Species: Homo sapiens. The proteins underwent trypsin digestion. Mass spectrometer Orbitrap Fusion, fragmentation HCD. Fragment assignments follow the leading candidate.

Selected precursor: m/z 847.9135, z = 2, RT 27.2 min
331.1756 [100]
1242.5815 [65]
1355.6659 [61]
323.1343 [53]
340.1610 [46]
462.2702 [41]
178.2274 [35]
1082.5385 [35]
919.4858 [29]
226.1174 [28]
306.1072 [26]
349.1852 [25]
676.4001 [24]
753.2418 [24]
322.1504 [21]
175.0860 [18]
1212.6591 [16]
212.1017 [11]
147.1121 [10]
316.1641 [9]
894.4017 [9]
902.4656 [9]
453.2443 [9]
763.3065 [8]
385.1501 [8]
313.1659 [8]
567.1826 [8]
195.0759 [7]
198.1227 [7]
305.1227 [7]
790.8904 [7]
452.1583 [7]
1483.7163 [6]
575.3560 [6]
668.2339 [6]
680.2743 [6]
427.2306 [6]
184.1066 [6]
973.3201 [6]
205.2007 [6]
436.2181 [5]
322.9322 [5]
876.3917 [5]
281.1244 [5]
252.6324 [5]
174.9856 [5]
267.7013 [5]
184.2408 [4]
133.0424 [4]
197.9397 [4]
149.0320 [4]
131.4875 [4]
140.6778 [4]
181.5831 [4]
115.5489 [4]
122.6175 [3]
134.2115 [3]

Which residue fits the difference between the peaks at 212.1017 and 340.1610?
Observed 128.0593, residue mass 128.0586, matched to glutamine (Q).

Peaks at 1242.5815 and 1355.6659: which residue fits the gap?
Gap 113.0844: leucine or isoleucine (L/I), residue mass 113.0841.

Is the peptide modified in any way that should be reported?
Yes, as follows: carbamidomethylation on C5 and oxidation on W12.

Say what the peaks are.
C(cam) immonium 133.0424; y1 147.1121; a2 184.1066; b2-NH3 195.0759; PQ-CO internal 198.1227; b2 212.1017; PQ internal 226.1174; LW[Oxidation] internal 316.1641; b3-H2O 322.1504; b3-NH3 323.1343; y2-H2O 331.1756; b3 340.1610; y2 349.1852; b4-NH3 436.2181; C[Carbamidomethyl]YQ internal 452.1583; b4 453.2443; y3 462.2702; C[Carbamidomethyl]YQD internal 567.1826; y4 575.3560; y5 676.4001; y12 2+ 790.8904; y7-NH3 902.4656; y7 919.4858; y8 1082.5385; y9 1242.5815; y10 1355.6659; y11 1483.7163

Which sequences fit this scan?
NPQLC[Carbamidomethyl]YQDTILW[Oxidation]K
Probability correct: 90%

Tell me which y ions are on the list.
y1, y2, y3, y4, y5, y7, y8, y9, y10, y11 and y12.

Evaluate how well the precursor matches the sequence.
From the calculated m/z, 847.9140, an error of -0.6 ppm follows.